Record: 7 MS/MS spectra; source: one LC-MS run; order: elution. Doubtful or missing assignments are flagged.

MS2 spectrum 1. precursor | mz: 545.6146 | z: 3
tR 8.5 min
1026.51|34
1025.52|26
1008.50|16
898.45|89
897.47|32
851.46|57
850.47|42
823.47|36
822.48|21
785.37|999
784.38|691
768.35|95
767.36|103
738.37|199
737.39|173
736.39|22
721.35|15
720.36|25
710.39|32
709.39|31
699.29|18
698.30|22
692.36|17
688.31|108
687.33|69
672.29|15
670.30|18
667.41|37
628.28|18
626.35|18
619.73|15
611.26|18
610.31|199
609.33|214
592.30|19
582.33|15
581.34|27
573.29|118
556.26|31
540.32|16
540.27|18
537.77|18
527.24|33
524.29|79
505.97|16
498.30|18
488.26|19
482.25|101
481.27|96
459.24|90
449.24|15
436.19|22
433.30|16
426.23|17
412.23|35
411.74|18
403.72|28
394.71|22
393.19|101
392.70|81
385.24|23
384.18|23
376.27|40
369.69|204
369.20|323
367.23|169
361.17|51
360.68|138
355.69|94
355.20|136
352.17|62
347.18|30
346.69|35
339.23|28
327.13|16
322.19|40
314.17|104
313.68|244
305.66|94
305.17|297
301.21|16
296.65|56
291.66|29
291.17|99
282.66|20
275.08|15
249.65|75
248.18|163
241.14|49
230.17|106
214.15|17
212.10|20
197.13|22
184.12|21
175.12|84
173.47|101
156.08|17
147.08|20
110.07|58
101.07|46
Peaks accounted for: 175.12 -> y1 +R | 322.19 -> y2 +F | 459.24 -> y3 +H | 573.29 -> y4 +N | 687.33 -> y5 +N | 784.38 -> y6 +P | 392.70 -> y6++ | 897.47 -> y7 +I | 449.24 -> y7++ | 1025.52 -> y8 +Q | 367.23 -> b1 +(+229.16)-H | 184.12 -> b1++ | 481.27 -> b2 +N | 241.14 -> b2++ | 610.31 -> b3 +Q(+0.98) | 305.66 -> b3++ | 738.37 -> b4 +Q | 369.69 -> b4++ | 851.46 -> b5 +I | 426.23 -> b5++ | 556.26 -> y4-NH3 | 670.30 -> y5-NH3 | 767.36 -> y6-NH3 | 384.18 -> y6-NH3++ | 1008.50 -> y8-NH3 | 592.30 -> b3-H2O | 296.65 -> b3-H2O++ | 720.36 -> b4-H2O | 721.35 -> b4-NH3 | 360.68 -> b4-H2O++ | 361.17 -> b4-NH3++ | 339.23 -> a1 | 101.07 -> immonium Q | 110.07 -> immonium H | 230.17 -> whole tag
First choice: (+229.16)-HNQ(+0.98)QIPNNHFR
Conf.: weak
Not ruled out: (+229.16)-HNQQ(+0.98)IPNNHFR [very weak]; (+229.16)-HN(+0.98)QQIPNNHFR [very weak]

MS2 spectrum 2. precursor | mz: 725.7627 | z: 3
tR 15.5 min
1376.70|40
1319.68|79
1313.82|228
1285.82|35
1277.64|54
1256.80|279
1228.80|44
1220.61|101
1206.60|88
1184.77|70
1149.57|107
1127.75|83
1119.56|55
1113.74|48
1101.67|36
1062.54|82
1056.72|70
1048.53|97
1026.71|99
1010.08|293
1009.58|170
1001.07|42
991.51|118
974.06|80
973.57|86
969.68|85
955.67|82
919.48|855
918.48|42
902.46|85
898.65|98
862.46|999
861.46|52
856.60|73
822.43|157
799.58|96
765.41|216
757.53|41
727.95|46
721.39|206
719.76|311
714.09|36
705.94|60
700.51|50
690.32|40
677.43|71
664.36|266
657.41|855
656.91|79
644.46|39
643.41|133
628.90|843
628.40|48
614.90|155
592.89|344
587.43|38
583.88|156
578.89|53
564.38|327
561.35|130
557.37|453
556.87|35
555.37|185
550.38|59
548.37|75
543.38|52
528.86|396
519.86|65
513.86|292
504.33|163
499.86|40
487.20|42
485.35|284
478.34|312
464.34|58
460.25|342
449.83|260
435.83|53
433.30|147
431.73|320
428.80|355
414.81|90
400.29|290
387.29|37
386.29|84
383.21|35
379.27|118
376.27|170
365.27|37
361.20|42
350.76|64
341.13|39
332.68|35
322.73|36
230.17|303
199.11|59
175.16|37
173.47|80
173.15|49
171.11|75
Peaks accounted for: 376.27 -> y1 +K(+229.16) | 504.33 -> y2 +Q | 664.36 -> y3 +C(+57.02) | 332.68 -> y3++ | 765.41 -> y4 +T | 383.21 -> y4++ | 862.46 -> y5 +P | 431.73 -> y5++ | 1048.53 -> y6 +E(+57.02) | 1119.56 -> y7 +A | 1206.60 -> y8 +S | 1277.64 -> y9 +A | 1376.70 -> y10 +V | 587.43 -> b1 +(+229.16)-K(+229.16) | 700.51 -> b2 +L | 350.76 -> b2++ | 799.58 -> b3 +V | 400.29 -> b3++ | 898.65 -> b4 +V | 449.83 -> b4++ | 969.68 -> b5 +A | 485.35 -> b5++ | 1056.72 -> b6 +S | 528.86 -> b6++ | 1127.75 -> b7 +A | 564.38 -> b7++ | 1313.82 -> b8 +E(+57.02) | 657.41 -> b8++ | 705.94 -> b9++ +P | 519.86 -> b6-H2O++ | 555.37 -> b7-H2O++ | 1285.82 -> a8 | 719.76 -> parent-H2O+++ | 171.11 -> int. VA | 199.11 -> int. PT | 487.20 -> int. PTC(+57.02)Q | 230.17 -> whole tag
First choice: (+229.16)-K(+229.16)LVVASAE(+57.02)PTC(+57.02)QK(+229.16)
Conf.: very weak

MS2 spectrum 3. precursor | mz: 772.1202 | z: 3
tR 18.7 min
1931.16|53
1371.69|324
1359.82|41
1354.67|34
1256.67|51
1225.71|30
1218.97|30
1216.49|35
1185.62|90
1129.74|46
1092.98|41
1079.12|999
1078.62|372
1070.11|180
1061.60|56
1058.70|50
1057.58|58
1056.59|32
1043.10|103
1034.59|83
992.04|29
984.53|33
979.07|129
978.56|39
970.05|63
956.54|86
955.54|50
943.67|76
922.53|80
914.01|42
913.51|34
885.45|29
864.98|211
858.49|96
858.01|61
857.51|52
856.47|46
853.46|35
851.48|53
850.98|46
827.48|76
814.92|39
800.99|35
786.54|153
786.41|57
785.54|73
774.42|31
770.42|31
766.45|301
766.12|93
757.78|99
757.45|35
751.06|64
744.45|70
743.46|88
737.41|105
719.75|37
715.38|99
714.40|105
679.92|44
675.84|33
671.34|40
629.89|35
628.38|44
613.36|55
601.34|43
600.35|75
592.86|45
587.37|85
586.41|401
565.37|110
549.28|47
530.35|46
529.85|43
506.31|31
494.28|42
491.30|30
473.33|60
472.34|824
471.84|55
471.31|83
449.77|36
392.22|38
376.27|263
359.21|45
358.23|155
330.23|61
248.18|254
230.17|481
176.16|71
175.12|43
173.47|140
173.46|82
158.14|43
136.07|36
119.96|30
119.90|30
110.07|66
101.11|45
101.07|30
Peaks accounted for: 376.27 -> y1 +K(+229.16) | 586.41 -> y3 +PI | 943.67 -> y4 +K(+229.16) | 472.34 -> y4++ | 1058.70 -> y5 +D | 529.85 -> y5++ | 1129.74 -> y6 +A | 565.37 -> y6++ | 629.89 -> y7++ +Q(+0.98) | 1359.82 -> y8 +T | 744.45 -> y9++ +Q | 800.99 -> y10++ +L | 858.01 -> y11++ +N | 922.53 -> y12++ +E | 979.07 -> y13++ +I | 358.23 -> b1 +(+229.16)-Q | 471.31 -> b2 +I | 600.35 -> b3 +E | 714.40 -> b4 +N | 827.48 -> b5 +L | 955.54 -> b6 +Q | 1056.59 -> b7 +T | 1185.62 -> b8 +Q(+0.98) | 1256.67 -> b9 +A | 1371.69 -> b10 +D | 864.98 -> b11++ +K(+229.16) | 913.51 -> b12++ +P | 970.05 -> b13++ +I | 914.01 -> y12-NH3++ | 1354.67 -> b10-NH3 | 856.47 -> b11-NH3++ | 330.23 -> a1 | 766.12 -> parent-H2O+++ | 766.45 -> parent-NH3+++ | 101.07 -> immonium Q | 230.17 -> whole tag | 530.35 -> y5++ isotope
First choice: (+229.16)-QIENLQTQ(+0.98)ADK(+229.16)PIK(+229.16)
Conf.: strong

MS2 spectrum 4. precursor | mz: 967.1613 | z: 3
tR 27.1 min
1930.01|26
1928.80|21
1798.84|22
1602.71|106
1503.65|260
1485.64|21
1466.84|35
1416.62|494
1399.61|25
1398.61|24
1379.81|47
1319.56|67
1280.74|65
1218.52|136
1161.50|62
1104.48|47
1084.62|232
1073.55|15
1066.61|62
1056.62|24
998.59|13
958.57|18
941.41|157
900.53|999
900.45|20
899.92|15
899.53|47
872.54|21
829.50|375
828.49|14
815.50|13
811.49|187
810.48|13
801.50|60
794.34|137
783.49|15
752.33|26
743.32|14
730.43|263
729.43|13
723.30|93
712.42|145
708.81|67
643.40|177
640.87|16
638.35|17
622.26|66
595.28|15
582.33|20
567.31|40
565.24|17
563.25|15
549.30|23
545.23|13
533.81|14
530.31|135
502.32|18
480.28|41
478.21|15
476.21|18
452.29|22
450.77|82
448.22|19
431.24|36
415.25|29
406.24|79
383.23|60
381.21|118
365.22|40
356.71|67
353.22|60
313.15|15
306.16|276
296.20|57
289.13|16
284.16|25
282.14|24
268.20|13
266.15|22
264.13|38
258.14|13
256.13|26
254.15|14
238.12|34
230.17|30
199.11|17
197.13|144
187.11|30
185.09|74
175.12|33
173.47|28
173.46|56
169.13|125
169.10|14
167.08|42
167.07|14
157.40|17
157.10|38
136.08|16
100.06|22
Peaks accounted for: 175.12 -> y1 +R | 306.16 -> y2 +M | 478.21 -> y4 +GD | 565.24 -> y5 +S | 622.26 -> y6 +G | 723.30 -> y7 +T | 794.34 -> y8 +A | 941.41 -> y9 +F | 1104.48 -> y10 +Y | 1161.50 -> y11 +G | 1218.52 -> y12 +G | 1319.56 -> y13 +T | 1416.62 -> y14 +P | 708.81 -> y14++ | 1503.65 -> y15 +S | 752.33 -> y15++ | 1602.71 -> y16 +V | 431.24 -> b2 +(+229.16)-NS | 530.31 -> b3 +V | 643.40 -> b4 +I | 730.43 -> b5 +S | 829.50 -> b6 +V | 900.53 -> b7 +A | 1084.62 -> b9 +PS | 289.13 -> y2-NH3 | 1398.61 -> y14-H2O | 1485.64 -> y15-H2O | 743.32 -> y15-H2O++ | 712.42 -> b5-H2O | 811.49 -> b6-H2O | 1066.61 -> b9-H2O | 502.32 -> a3 | 801.50 -> a6 | 872.54 -> a7 | 1056.62 -> a9 | 157.10 -> int. PS-CO | 167.08 -> int. PS-H2O | 169.10 -> int. AP | 185.09 -> int. PS | 187.11 -> int. SV | 199.11 -> int. PT | 238.12 -> int. APS-H2O | 256.13 -> int. APS | 258.14 -> int. SVA | 266.15 -> int. VSP-H2O | 284.16 -> int. VSP | 313.15 -> int. PTGG | 383.23 -> int. VVSP | 476.21 -> int. PTGGY | 136.08 -> immonium Y | 230.17 -> whole tag | 1399.61 -> y14-H2O isotope
First choice: (+229.16)-NSVISVAPSP(+15.99)VVSPTGGYFATGSGDMR isolated at M+1
Conf.: strong

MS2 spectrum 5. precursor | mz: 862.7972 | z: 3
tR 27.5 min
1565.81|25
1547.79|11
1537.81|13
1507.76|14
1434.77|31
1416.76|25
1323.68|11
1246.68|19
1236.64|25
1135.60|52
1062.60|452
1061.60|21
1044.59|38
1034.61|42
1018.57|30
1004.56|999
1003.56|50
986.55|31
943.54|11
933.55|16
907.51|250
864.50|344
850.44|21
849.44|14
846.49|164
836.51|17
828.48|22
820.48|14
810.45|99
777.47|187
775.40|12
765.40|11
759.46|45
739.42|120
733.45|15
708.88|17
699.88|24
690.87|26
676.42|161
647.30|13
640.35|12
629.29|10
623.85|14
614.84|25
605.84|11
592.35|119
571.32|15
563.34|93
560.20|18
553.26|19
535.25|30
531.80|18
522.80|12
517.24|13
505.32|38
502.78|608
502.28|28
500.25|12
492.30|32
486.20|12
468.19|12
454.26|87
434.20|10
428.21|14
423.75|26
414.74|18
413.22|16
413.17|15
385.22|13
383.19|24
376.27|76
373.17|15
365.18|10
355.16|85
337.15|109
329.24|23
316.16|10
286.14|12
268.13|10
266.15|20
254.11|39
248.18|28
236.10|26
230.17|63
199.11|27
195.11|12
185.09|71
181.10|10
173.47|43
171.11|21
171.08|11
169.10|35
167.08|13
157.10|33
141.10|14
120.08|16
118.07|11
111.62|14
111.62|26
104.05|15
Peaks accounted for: 376.27 -> y1 +K(+229.16) | 505.32 -> y2 +E | 592.35 -> y3 +S | 739.42 -> y4 +F | 810.45 -> y5 +A | 907.51 -> y6 +P | 454.26 -> y6++ | 1004.56 -> y7 +P | 502.78 -> y7++ | 329.24 -> b1 +(+229.16)-V | 492.30 -> b2 +Y | 563.34 -> b3 +A | 676.42 -> b4 +L | 777.47 -> b5 +T | 864.50 -> b6 +S | 1062.60 -> b8 +PT | 1246.68 -> b10 +PS | 1434.77 -> b12 +ST | 986.55 -> y7-H2O | 759.46 -> b5-H2O | 846.49 -> b6-H2O | 943.54 -> b7-H2O | 1044.59 -> b8-H2O | 1416.76 -> b12-H2O | 836.51 -> a6 | 1034.61 -> a8 | 141.10 -> int. PA-CO | 157.10 -> int. SP-CO | 167.08 -> int. SP-H2O | 169.10 -> int. PA | 171.11 -> int. PT-CO | 181.10 -> int. PT-H2O | 185.09 -> int. SP | 195.11 -> int. PP | 199.11 -> int. PT | 266.15 -> int. PPA | 268.13 -> int. TSP-H2O | 286.14 -> int. TSP | 316.16 -> int. PAF | 373.17 -> int. TPSS | 383.19 -> int. SPTP | 413.22 -> int. PPAF | 500.25 -> int. PPAFS | 629.29 -> int. PPAFSE | 104.05 -> immonium M | 120.08 -> immonium F | 230.17 -> whole tag
First choice: (+229.16)-VYALTSPTPSSTM(+15.99)PPAFSEK(+229.16) isolated at M+1
Conf.: strong

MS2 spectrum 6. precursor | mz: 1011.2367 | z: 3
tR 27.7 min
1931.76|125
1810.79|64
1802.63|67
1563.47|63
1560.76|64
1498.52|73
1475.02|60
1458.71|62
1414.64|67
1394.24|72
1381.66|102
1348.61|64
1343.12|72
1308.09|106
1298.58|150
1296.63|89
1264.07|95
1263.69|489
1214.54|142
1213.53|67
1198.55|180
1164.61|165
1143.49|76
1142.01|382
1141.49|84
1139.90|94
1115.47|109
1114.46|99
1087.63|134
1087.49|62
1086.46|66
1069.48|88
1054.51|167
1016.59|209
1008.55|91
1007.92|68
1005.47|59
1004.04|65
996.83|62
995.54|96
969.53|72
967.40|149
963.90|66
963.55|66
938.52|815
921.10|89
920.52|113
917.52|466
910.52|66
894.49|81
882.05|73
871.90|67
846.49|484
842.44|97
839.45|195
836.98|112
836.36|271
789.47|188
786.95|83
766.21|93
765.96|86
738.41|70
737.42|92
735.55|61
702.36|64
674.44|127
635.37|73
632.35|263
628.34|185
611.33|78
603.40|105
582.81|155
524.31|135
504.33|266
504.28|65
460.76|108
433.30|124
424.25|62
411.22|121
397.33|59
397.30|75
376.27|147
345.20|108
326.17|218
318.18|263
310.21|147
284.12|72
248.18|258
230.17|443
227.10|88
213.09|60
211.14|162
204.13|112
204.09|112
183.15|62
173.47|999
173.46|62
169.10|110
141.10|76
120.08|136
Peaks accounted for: no assignments
First choice: no confident match

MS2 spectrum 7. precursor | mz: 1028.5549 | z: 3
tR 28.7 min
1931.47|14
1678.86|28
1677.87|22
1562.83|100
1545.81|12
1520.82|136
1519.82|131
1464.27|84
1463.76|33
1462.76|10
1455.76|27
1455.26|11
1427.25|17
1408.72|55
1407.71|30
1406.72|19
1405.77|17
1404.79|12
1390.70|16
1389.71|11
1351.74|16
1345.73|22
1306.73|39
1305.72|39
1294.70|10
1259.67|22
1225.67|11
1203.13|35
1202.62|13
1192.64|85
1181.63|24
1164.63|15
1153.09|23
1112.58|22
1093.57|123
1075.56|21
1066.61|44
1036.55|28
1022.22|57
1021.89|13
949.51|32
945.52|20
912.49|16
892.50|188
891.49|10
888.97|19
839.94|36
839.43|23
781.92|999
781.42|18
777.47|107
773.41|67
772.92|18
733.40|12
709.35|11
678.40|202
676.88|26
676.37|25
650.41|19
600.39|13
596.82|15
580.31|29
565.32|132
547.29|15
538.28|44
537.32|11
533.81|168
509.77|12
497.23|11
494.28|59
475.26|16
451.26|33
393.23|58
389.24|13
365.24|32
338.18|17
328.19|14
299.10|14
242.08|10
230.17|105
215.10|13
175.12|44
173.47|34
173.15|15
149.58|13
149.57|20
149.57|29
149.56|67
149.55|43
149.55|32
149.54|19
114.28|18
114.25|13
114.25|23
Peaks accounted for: 175.12 -> y1 +R | 338.18 -> y2 +Y | 451.26 -> y3 +L | 580.31 -> y4 +E | 709.35 -> y5 +E | 1066.61 -> y6 +K(+229.16) | 533.81 -> y6++ | 1181.63 -> y7 +D | 1351.74 -> y9 +GI | 676.37 -> y9++ | 733.40 -> y10++ +N | 1562.83 -> y11 +P | 781.92 -> y11++ | 1677.87 -> y12 +D | 839.43 -> y12++ | 888.97 -> y13++ +V | 945.52 -> y14++ +L | 1153.09 -> y19++ | 1202.62 -> y20++ +V | 393.23 -> b1 +(+229.16)-Y | 494.28 -> b2 +T | 565.32 -> b3 +A | 678.40 -> b4 +I | 777.47 -> b5 +V | 892.50 -> b6 +D | 949.51 -> b7 +G | 1036.55 -> b8 +S | 1093.57 -> b9 +G | 1192.64 -> b10 +V | 1305.72 -> b11 +L | 1404.79 -> b12 +V | 1519.82 -> b13 +D | 1545.81 -> y11-NH3 | 772.92 -> y11-H2O++ | 773.41 -> y11-NH3++ | 1075.56 -> b9-H2O | 365.24 -> a1 | 537.32 -> a3 | 650.41 -> a4 | 1021.89 -> parent-H2O+++ | 1022.22 -> parent-NH3+++ | 215.10 -> int. VD | 328.19 -> int. IVD | 497.23 -> int. PNGID | 230.17 -> whole tag | 676.88 -> y9++ isotope | 839.94 -> y12++ isotope | 1203.13 -> y20++ isotope | 1306.73 -> b11 isotope | 1520.82 -> b13 isotope | 1678.86 -> y12 isotope
First choice: (+229.16)-YTAIVDGSGVLVDPNGIDK(+229.16)EELYR isolated at M+2
Conf.: very strong

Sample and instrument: Sample origin: Thermochaetoides thermophila. Recorded for this sample: strain: CGMCC 3.17990; material: mycelium; medium: CCM medium; time: 3 days growth; temperature: 30, 50 and 55 °C mixed in one TMT set; fraction: 17. Protease for the digest: trypsin. Run on Q Exactive Plus, fragmented with HCD.